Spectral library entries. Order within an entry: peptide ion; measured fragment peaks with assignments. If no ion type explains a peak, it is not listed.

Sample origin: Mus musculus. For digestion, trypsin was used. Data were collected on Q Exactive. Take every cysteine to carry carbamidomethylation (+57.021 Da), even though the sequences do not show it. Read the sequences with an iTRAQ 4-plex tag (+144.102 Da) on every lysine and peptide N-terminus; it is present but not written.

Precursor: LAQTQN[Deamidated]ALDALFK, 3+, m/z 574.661
101.071 = 72 "immonium Q", 120.081 = 188 "immonium F", 145.108 = 326 "tag ion", 201.123 = 54 "int. LD-28", 229.118 = 118 "int. LD", 230.197 = 94 "a(1)", 258.193 = 315 "b(1)", 291.215 = 916 "y(1)"
300.154 = 97 "int. N[Deamidated]AL", 329.232 = 125 "b(2)", 429.294 = 66 "a(3)", 438.283 = 1000 "y(2)", 457.290 = 347 "b(3)", 540.326 = 224 "b(4)-18", 551.368 = 276 "y(3)", 558.337 = 128 "b(4)"
622.406 = 271 "y(4)", 668.384 = 92 "b(5)-18", 686.396 = 203 "b(5)", 737.433 = 249 "y(5)", 801.424 = 132 "b(6)", 844.464 = 66 "a(7)", 850.514 = 105 "y(6)", 872.460 = 221 "b(7)"
Estimated confidence: confident

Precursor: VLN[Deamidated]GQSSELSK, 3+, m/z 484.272
101.071 = 55 "immonium Q", 102.055 = 106 "immonium E", 145.109 = 355 "tag ion", 199.071 = 109 "int. SE-18", 217.082 = 78 "int. SE", 244.177 = 149 "b(1)", 291.215 = 643 "y(1)", 357.262 = 208 "b(2)"
378.247 = 1000 "y(2)", 472.288 = 399 "b(3)", 491.331 = 409 "y(3)", 501.316 = 60 "a(4)", 529.310 = 230 "b(4)", 602.363 = 122 "y(4)-18", 620.373 = 132 "y(4)", 657.369 = 208 "b(5)"
707.407 = 66 "y(5)", 726.390 = 107 "b(6)-18", 744.404 = 50 "b(6)", 794.437 = 49 "y(6)", 813.419 = 59 "b(7)-18"
Estimated confidence: confident

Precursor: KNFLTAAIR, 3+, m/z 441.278
112.087 = 76 "immonium R-17", 120.081 = 536 "immonium F", 145.098 = 77 "int. TA-28", 145.108 = 348 "tag ion", 157.134 = 131 "int. AI-28", 158.092 = 222 "y(1)-17", 173.092 = 125 "int. TA", 175.119 = 1000 "y(1)"
185.129 = 75 "int. AI", 209.156 = 166 "b(1)^2", 244.129 = 234 "int. TAA", 266.178 = 409 "b(2)^2", 271.176 = 284 "y(2)-17", 288.203 = 98 "y(2)", 339.712 = 581 "b(3)^2", 342.213 = 130 "y(3)-17"
357.212 = 74 "int. LTAA", 359.239 = 213 "y(3)", 396.255 = 153 "b(4)^2", 430.277 = 427 "y(4)", 437.774 = 255 "b(5)-18^2", 446.778 = 90 "b(5)^2", 482.297 = 76 "b(6)^2", 531.322 = 999 "y(5)"
644.409 = 357 "y(6)", 650.424 = 147 "a(3)", 678.420 = 110 "b(3)", 791.481 = 95 "y(7)", 905.522 = 125 "y(8)"
Estimated confidence: confident

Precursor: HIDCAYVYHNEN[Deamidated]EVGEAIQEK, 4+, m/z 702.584
102.055 = 134 "immonium E", 110.071 = 232 "immonium H", 136.076 = 134 "immonium Y", 145.108 = 125 "tag ion", 159.076 = 57 "int. GE-28", 187.071 = 219 "int. GE", 201.087 = 51 "int. EA", 252.109 = 91 "int. HN"
258.108 = 138 "int. QE", 265.657 = 243 "y(3)-18^2", 274.187 = 115 "y(1)-17", 282.168 = 158 "b(1)", 286.139 = 53 "int. EVG", 291.215 = 764 "y(1)", 301.129 = 79 "int. YH", 395.252 = 138 "b(2)"
402.247 = 306 "y(2)-18", 420.257 = 635 "y(2)", 488.162 = 54 "int. NEN[Deamidated]E", 496.178 = 71 "int. HNEN[Deamidated]", 510.279 = 300 "b(3)", 530.307 = 306 "y(3)-18", 531.289 = 1000 "y(3)-17", 544.214 = 50 "int. YHNE"
548.316 = 567 "y(3)", 652.305 = 100 "b(9)^2", 661.401 = 291 "y(4)", 670.310 = 93 "b(4)", 709.326 = 181 "b(10)^2", 732.439 = 142 "y(5)", 741.348 = 287 "b(5)", 773.848 = 231 "b(11)^2"
822.848 = 55 "b(12)-17^2", 831.361 = 251 "b(12)^2", 876.417 = 100 "a(6)", 887.368 = 104 "b(13)-17^2", 895.882 = 404 "b(13)^2", 904.411 = 407 "b(6)", 918.505 = 50 "y(7)", 945.417 = 92 "b(14)^2"
973.926 = 109 "b(15)^2", 1003.479 = 429 "b(7)", 1038.449 = 102 "b(16)^2", 1166.541 = 238 "b(8)"
Estimated confidence: confident

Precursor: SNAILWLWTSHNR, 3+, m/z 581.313
110.071 = 58 "immonium H", 145.108 = 45 "tag ion", 158.092 = 21 "y(1)-17", 159.092 = 1000 "immonium W", 175.119 = 117 "y(1)", 213.614 = 23 "y(3)^2", 225.098 = 44 "int. SH", 272.135 = 38 "y(2)-17"
272.176 = 61 "int. LW-28", 289.162 = 54 "y(2)", 300.170 = 76 "int. LW", 307.654 = 25 "y(5)^2", 326.146 = 23 "int. TSH", 346.184 = 63 "b(2)", 389.226 = 116 "a(3)", 392.181 = 83 "y(6)-17^2"
400.693 = 23 "y(6)^2", 409.194 = 55 "y(3)-17", 417.221 = 705 "b(3)", 426.220 = 49 "y(3)", 496.226 = 38 "y(4)-17", 502.311 = 115 "a(4)", 513.253 = 201 "y(4)", 530.306 = 736 "b(4)"
596.290 = 25 "y(5)-18", 597.273 = 59 "y(5)-17", 614.300 = 488 "y(5)", 615.395 = 27 "a(5)", 643.390 = 703 "b(5)", 782.370 = 60 "y(6)-18", 783.355 = 70 "y(6)-17", 800.379 = 573 "y(6)"
801.474 = 44 "a(6)", 829.470 = 79 "b(6)", 896.444 = 29 "y(7)-17", 913.464 = 212 "y(7)", 942.551 = 31 "b(7)", 1099.543 = 66 "y(8)"
Estimated confidence: confident